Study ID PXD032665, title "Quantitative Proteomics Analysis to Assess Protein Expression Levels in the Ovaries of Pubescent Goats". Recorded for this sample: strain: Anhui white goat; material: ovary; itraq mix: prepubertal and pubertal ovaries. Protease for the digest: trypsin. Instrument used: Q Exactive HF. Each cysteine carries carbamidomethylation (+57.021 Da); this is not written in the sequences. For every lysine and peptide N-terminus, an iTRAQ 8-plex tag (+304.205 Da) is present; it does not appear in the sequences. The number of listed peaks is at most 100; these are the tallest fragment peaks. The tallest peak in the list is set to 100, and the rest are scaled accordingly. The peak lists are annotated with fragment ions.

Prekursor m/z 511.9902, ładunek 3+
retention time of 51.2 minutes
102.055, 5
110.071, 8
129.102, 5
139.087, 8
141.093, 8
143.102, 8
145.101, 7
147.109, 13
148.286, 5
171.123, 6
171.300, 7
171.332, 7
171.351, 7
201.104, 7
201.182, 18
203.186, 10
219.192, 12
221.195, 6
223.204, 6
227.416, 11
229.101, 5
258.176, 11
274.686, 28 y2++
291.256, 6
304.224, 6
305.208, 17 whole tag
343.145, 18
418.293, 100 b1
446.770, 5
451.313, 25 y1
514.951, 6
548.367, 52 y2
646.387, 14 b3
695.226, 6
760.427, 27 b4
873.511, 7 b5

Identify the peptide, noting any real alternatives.
LPMNLLPK
P(correct): 99%
Not ruled out: nothing close

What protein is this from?
Deubiquitinating protein VCPIP1 (A0A8C2P3T5), residues 410 to 417 (shared; other genes: 2).

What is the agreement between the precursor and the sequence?
Calculated m/z 511.9931 implies an error of -5.6 ppm.

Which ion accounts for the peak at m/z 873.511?
The ion b5 gives the peak at m/z 873.511; it corresponds to the first 5 residues (LPMNL), charge 1+.